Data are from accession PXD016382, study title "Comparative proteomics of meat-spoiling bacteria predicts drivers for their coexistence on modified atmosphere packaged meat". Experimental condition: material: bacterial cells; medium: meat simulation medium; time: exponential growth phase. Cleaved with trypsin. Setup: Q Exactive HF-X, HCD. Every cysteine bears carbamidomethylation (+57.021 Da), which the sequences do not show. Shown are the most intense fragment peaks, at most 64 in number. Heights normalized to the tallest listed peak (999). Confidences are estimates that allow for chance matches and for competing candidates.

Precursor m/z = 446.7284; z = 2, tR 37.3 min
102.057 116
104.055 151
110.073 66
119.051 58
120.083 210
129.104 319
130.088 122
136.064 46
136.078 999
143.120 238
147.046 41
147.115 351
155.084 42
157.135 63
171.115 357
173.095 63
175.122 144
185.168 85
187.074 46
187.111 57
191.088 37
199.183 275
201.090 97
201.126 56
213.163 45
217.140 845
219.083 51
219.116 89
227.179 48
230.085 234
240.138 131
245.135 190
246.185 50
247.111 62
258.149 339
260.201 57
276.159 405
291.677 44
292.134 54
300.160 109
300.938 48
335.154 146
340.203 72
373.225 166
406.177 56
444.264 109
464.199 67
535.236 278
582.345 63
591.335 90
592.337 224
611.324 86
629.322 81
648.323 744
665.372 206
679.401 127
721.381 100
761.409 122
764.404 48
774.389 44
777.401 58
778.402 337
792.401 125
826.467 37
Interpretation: MILAECR (99%)
Modifications: only the fixed ones; Chemical formula: C36H65N11O11S2; Calculated monoisotopic mass: 891.4306 Da; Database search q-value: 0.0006; Neutral mass: 891.442 Da; Stretches of unproven order: none
Peak identities:
| m/z | ion |
|---|---|
| 175.122 | y1 |
| 335.154 | y2 |
| 464.199 | y3 |
| 535.236 | y4 |
| 648.323 | y5 |
| 761.409 | y6 |
| 245.135 | b2 |
| 217.140 | a2 |
| 102.057 | Imm-E |
| 104.055 | Imm-M |